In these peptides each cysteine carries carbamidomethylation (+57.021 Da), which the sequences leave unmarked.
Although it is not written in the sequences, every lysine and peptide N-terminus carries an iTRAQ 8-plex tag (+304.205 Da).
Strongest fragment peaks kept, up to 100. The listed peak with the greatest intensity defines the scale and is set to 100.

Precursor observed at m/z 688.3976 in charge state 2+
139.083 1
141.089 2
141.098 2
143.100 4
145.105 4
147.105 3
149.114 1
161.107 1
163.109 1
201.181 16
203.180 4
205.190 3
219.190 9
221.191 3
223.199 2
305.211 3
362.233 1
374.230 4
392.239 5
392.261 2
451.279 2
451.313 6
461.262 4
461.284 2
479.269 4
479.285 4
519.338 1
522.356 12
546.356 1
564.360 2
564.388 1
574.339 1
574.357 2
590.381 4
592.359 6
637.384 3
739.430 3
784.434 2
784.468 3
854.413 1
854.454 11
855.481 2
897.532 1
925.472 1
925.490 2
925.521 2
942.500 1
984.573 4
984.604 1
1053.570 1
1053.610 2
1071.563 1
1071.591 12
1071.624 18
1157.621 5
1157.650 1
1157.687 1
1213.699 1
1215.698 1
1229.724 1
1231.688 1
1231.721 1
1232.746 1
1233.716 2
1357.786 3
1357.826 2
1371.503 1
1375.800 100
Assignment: SSLFDAK - about even, 60%; alternatively SSIFDAK - less likely, 35%
Precursor neutral mass: 1374.781 Da
Fragment annotation, taking the likeliest candidate:
305.211 → intact tag
392.239 → b1
451.279 → a2
451.313 → y1
461.262 → b2-18
479.269 → b2
522.356 → y2
564.360 → a3
574.357 → b3-18
592.359 → b3
637.384 → y3
739.430 → b4
854.454 → b5
897.532 → y5
925.490 → b6
984.573 → y6
1375.800 → parent

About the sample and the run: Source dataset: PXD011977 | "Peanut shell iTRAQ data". In terms of species, the sample is from Arachis hypogaea. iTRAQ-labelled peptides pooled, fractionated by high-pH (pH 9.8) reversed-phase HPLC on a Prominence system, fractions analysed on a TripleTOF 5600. Digestion was done with trypsin. Measured on TripleTOF 5600.